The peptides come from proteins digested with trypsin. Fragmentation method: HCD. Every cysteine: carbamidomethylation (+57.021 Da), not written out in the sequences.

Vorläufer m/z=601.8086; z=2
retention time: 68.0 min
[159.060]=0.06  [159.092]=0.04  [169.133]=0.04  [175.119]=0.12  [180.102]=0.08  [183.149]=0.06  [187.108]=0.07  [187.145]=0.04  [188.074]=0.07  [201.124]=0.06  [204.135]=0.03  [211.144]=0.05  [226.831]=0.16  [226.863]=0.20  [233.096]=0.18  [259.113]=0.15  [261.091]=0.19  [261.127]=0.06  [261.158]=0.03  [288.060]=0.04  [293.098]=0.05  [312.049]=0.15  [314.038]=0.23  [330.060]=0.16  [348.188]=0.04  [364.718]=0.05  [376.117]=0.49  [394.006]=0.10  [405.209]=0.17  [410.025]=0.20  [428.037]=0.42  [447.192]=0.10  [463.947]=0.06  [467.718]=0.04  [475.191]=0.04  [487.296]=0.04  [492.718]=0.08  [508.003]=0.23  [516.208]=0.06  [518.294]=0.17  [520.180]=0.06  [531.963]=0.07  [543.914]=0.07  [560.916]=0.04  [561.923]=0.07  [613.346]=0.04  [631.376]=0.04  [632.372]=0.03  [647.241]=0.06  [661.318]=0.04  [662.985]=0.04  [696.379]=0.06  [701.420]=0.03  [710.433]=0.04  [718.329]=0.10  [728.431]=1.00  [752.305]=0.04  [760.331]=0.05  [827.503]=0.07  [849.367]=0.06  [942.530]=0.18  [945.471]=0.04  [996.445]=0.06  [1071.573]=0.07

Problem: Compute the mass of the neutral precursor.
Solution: Result 1201.603 Da; calc: (m/z − 1.00728) × 2.

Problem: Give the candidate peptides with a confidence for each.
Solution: MEDVPIIGGGSK
ID confidence: 0.99

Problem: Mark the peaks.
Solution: 233.096: a2 | 261.091: b2 | 348.188: y4 | 364.718: y8²⁺ | 376.117: b3 | 405.209: y5 | 447.192: a4 | 475.191: b4 | 518.294: y6 | 631.376: y7 | 728.431: y8 | 827.503: y9 | 942.530: y10 | 1071.573: y11